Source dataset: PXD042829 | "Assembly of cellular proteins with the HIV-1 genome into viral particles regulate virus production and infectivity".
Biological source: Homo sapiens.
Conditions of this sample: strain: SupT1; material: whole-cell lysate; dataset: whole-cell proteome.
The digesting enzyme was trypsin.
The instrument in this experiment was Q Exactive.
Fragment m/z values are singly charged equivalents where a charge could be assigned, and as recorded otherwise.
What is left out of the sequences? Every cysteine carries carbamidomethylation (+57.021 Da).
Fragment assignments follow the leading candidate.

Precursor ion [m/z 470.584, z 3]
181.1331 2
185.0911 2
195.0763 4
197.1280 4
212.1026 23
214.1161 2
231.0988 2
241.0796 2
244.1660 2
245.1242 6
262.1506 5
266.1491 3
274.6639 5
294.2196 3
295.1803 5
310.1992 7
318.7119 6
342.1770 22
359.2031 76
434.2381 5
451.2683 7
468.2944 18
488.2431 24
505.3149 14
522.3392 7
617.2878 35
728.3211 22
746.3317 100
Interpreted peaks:
* 262.1506 = y2 +SR
* 359.2031 = y3 +P
* 488.2431 = y4 +E
* 617.2878 = y5 +E
* 746.3317 = y6 +E
* 468.2944 = b4
* 245.1242 = y2-NH3
* 342.1770 = y3-NH3
* 728.3211 = y6-H2O
* 451.2683 = b4-NH3
* 274.6639 = b5-NH3++
* 185.0911 = int(PS)
* 197.1280 = int(PV)
* 212.1026 = int(PN)
Putative IDs:
#1 KKPNPVEEEPSR 99%
PTMs: none
Formula: C60H100N18O21
Share of listed intensity explained: 84%
Cleavages seen: 6 of 11
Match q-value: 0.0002
Protein: Proliferation marker protein Ki-67 (MKI67, P46013)
Residues: 2652-2663
Observed mass: 1408.730 Da